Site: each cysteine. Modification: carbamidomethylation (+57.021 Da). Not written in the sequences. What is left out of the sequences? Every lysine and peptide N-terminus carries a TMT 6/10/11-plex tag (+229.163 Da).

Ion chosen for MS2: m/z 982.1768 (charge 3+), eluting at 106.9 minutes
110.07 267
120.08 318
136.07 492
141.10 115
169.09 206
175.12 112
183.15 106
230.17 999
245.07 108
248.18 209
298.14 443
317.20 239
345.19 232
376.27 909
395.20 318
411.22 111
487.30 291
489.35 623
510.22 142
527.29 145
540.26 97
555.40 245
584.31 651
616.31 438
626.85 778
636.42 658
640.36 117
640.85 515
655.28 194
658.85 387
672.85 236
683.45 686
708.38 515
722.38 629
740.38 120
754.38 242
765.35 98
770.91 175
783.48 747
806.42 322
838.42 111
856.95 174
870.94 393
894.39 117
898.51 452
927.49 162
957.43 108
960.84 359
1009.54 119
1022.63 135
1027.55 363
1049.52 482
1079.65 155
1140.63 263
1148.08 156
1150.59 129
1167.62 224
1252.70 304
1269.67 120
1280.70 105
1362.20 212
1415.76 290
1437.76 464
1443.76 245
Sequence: DM[+15.9949]IIRGGENIYPAELEDFFLK
P(correct): 0.99
Elemental formula: C129[13C]8H212N28[15N]2O39S; From protein: Medium-chain acyl-CoA ligase ACSF2, mitochondrial (Acsf2, Q8VCW8); Protein positions: 511-531; Species: Mus musculus; Stretches of unproven order: M2-N9, P12-A13
Labelled peaks: 376.27 is y1; 489.35 is y2; 636.42 is y3; 783.48 is y4; 898.51 is y5; 1027.55 is y6; 1140.63 is y7; 1269.67 is y8; 1437.76 is y10; 345.19 is b1; 616.31 is b9++; 672.85 is b10++; 754.38 is b11++; 838.42 is b13++; 1009.54 is y6-H2O; 1167.62 is b9-CH4SO; 1280.70 is b10-CH4SO; 1443.76 is b11-CH4SO; 317.20 is a1; 960.84 is p-CH4SO+++; 298.14 is internal-PAE; 411.22 is internal-PAEL; 540.26 is internal-PAELE; 655.28 is internal-PAELED; 120.08 is Imm-F; 136.07 is Imm-Y; 230.17 is whole tag

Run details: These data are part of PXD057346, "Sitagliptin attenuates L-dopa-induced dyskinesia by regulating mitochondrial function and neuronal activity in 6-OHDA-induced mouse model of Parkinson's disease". This one is from Mus musculus. Conditions of this sample: run type: fraction series; material: striatum; mixed conditions: vehicle + L-dopa and sitagliptin + L-dopa; fraction: fraction 07. Digested with trypsin. Fragment spectra were generated by HCD and measured on Orbitrap Exploris 240.